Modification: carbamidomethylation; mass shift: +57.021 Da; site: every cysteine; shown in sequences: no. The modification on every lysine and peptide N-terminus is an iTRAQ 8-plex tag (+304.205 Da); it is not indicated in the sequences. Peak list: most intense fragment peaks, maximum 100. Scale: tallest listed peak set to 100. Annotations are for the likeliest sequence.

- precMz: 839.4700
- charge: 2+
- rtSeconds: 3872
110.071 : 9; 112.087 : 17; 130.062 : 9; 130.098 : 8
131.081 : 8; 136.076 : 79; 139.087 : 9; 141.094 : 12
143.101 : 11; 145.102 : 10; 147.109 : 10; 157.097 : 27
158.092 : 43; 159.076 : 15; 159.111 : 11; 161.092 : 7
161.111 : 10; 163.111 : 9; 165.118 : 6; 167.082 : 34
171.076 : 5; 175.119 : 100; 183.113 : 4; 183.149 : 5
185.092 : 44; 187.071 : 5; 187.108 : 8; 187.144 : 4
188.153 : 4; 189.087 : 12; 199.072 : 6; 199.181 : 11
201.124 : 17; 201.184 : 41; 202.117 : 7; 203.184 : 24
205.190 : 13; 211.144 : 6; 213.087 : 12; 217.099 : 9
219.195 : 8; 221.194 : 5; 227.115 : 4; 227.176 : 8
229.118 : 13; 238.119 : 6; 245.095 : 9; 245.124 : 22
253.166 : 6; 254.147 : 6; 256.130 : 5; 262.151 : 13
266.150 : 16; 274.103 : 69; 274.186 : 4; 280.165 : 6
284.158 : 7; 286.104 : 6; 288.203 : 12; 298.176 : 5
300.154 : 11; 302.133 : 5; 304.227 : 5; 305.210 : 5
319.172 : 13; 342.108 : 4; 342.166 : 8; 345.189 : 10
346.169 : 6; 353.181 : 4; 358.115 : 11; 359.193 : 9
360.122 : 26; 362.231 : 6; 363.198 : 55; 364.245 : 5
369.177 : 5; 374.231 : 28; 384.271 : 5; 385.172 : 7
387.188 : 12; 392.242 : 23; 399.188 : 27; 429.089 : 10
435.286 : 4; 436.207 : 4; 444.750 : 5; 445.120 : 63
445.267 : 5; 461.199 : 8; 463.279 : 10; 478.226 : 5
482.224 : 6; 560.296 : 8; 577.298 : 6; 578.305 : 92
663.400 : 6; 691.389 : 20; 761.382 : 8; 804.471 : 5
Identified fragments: y1 (175.12) | y2 (262.15) | y3 (363.20) | y4 (478.23) | y5 (577.30) | y7 (761.38) | b1 (392.24) | b2 (463.28) | b3 (578.31) | b4 (691.39) | b5 (804.47) | y1-NH3 (158.09) | y2-NH3 (245.12) | y3-H2O (345.19) | y3-NH3 (346.17) | y4-NH3 (461.20) | b2-H2O (445.27) | b3-H2O (560.30) | a1 (364.25) | a2 (435.29) | a4 (663.40) | PSV-H2O internal (266.15) | LPS-H2O internal (280.17) | PSV internal (284.16) | LPS internal (298.18) | ADL internal (300.15) | SVD internal (302.13) | PSVD internal (399.19) | imm(R-NH3) (112.09) | tag ion (305.21)
Shortlist: {"SADLLLPSVDTSR": "99%"}
Modifications: only the fixed ones | Formula: C65[13C]7H124N19[15N]O25 | Intensity explained: 38% | Cleavages seen: 11 of 12 | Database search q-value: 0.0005 | From protein: Ankyrin repeat and sterile alpha motif domain containing 1A (Anks1a, A0A8I6AJG9) | Position in protein: 864-876

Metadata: The sample material stems from Rattus rattus. The proteins were cleaved with trypsin. Spectra were acquired by HCD fragmentation; the instrument was LTQ Orbitrap Velos.